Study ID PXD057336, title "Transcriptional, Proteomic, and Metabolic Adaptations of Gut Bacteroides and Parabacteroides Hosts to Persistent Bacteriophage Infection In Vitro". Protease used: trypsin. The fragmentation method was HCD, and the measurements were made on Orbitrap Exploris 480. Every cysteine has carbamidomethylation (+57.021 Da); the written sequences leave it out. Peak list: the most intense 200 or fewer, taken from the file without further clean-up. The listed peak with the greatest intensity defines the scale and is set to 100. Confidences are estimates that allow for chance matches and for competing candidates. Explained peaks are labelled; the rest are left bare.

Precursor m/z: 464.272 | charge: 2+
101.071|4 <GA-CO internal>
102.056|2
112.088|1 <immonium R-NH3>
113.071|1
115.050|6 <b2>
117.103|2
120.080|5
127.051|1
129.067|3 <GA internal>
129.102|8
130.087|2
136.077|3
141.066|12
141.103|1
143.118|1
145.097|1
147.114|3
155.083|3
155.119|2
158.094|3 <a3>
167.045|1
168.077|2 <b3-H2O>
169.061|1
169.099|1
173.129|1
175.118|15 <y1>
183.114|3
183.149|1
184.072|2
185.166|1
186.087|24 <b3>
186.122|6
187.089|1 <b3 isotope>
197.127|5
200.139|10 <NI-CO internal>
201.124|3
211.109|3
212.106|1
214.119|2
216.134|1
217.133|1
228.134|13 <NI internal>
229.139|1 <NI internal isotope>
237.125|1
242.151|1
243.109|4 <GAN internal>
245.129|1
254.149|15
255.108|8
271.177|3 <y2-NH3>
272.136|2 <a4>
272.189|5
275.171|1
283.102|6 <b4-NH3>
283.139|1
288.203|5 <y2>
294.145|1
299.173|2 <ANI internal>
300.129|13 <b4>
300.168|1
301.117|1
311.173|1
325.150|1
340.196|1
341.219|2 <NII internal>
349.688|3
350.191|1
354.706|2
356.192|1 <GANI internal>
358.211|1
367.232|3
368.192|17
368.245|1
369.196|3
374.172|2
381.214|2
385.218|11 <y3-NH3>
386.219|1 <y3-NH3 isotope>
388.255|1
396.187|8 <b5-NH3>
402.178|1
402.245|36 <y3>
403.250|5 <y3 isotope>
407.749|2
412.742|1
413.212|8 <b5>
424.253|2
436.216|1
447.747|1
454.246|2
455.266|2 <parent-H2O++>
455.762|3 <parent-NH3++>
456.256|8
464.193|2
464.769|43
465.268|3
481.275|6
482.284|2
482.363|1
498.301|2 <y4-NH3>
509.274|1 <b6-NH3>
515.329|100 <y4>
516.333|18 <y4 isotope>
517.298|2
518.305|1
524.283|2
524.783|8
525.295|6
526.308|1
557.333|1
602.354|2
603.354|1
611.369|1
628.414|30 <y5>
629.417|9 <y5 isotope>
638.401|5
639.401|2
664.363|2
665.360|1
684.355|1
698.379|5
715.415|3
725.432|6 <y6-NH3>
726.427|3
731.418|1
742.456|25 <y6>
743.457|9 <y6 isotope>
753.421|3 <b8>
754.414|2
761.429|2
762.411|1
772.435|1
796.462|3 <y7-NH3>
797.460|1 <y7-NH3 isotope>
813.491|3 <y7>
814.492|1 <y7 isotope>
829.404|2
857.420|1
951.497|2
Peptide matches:
* GGANIINLR, 99%
Mods: none
Intensity explained: 59%
Backbone bonds with an ion: 7 of 8
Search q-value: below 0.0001
Residues whose order the peaks leave open: none